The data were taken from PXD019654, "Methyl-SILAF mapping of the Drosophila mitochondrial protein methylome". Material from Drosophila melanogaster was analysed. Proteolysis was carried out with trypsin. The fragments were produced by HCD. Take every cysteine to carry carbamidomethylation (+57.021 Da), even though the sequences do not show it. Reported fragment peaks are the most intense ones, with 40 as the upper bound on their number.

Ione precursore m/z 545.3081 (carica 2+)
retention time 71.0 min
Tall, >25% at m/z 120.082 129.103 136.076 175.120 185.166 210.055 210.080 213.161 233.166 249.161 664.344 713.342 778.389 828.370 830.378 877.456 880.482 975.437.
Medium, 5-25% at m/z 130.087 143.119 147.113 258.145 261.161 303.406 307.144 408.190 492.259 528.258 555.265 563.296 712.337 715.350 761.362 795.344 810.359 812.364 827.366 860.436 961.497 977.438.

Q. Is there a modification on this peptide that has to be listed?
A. No modifications to list.

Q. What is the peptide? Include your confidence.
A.
#1 IVVNTAGPYR	almost certain, 99%

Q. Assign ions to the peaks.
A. 175.120 is y1 | 492.259 is y4 | 563.296 is y5 | 664.344 is y6 | 778.389 is y7 | 877.456 is y8 | 213.161 is b2 | 761.362 is y7-NH3 | 860.436 is y8-NH3 | 185.166 is a2 | 136.076 is Y immonium

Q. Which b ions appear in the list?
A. b2.

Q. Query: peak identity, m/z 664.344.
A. m/z 664.344 is assigned as y6, that is, the last 6 residues (TAGPYR), charge 1+.